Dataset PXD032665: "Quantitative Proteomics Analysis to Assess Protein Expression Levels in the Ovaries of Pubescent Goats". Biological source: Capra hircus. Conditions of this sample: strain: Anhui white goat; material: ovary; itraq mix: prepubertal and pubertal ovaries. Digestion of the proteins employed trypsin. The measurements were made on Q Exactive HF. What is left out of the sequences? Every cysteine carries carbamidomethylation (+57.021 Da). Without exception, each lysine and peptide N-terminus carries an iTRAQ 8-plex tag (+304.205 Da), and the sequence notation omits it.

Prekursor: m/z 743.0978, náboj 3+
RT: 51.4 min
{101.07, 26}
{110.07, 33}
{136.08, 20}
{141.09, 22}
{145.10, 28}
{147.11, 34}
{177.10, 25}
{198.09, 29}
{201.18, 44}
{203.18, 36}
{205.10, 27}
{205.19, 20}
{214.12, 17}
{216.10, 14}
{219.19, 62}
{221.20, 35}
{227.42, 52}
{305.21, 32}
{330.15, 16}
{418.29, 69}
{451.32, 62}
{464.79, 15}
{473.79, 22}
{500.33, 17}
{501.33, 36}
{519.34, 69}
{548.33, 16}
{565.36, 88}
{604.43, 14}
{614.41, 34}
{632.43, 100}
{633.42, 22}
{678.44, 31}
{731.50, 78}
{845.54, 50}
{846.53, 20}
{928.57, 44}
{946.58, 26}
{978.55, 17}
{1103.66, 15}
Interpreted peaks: y_1 +K 451.32, y_2 +N 565.36, y_3 +I 678.44, y_6 +GDQ 978.55, b_1 +L 418.29, b_2 +T 519.34, b_3 +I 632.43, b_4 +V 731.50, b_5 +N 845.54, b_6 +T 946.58, y_2-NH3 548.33, b_2-H2O 501.33, b_3-H2O 614.41, b_6-H2O 928.57, a_3 604.43, int. GF-CO 177.10, int. NT-H2O 198.09, int. GF 205.10, int. VN 214.12, int. NT 216.10, imm Q 101.07, whole tag 305.21
Top hit: LTIVNTVGFGDQINK
Confidence: 0.99
Calculated mass: 2226.2833 Da
Intensity explained: 64%
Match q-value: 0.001
Stretches of unproven order: V7-F9, G10-Q12